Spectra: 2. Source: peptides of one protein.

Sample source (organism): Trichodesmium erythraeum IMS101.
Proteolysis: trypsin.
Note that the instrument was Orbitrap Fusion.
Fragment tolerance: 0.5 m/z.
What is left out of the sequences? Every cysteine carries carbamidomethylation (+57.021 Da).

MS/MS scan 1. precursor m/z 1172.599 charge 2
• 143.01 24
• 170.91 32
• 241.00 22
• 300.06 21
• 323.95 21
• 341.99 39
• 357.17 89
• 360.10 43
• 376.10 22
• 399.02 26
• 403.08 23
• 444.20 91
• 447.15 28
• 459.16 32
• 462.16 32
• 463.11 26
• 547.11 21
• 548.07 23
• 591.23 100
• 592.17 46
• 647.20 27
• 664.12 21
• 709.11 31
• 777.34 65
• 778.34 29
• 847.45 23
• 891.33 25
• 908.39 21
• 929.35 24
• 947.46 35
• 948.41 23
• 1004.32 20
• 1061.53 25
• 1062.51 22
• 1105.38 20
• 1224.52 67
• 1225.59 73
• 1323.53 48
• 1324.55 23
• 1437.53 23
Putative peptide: GIEETYSQLVYNGLWFSPLK, near certain
Assignments: 143.01 (a2) | 170.91 (b2) | 300.06 (b3) | 357.17 (y3) | 444.20 (y4) | 591.23 (y5) | 592.17 (y5 isotope) | 777.34 (y6) | 778.34 (y6 isotope) | 891.33 (b8-NH3) | 908.39 (b8) | 929.35 (y8-H2O) | 947.46 (y8) | 948.41 (y8 isotope) | 1004.32 (b9-NH3) | 1061.53 (y9) | 1224.52 (y10) | 1323.53 (y11) | 1324.55 (y11 isotope) | 1437.53 (b13-NH3)

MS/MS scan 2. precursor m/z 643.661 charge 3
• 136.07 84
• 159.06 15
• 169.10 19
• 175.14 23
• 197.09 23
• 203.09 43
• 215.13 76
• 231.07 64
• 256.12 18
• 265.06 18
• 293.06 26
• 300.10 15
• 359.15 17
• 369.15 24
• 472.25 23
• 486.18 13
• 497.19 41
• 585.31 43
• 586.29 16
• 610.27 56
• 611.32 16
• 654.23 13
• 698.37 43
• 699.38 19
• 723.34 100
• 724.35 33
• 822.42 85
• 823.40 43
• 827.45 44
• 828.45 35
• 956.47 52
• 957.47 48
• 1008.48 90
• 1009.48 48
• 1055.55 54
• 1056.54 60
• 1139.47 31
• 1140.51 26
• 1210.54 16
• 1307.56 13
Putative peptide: EIYESPAMWVLIQGHR, near certain
Assignments: 136.07 (immonium Y) | 159.06 (immonium W) | 175.14 (y1) | 215.13 (a2) | 369.15 (y3) | 497.19 (y4) | 610.27 (y5) | 611.32 (y5 isotope) | 654.23 (y11 2+) | 723.34 (y6) | 724.35 (y6 isotope) | 822.42 (y7) | 823.40 (y7 isotope) | 1008.48 (y8) | 1009.48 (y8 isotope) | 1139.47 (y9) | 1140.51 (y9 isotope) | 1210.54 (y10) | 1307.56 (y11)

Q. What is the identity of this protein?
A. Argininosuccinate synthase (argG, Q117P0).

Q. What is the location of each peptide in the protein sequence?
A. EIYESPAMWVLIQGHR (272-287), GIEETYSQLVYNGLWFSPLK (304-323).

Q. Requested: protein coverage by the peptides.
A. They cover 36 of 400 residues (9%).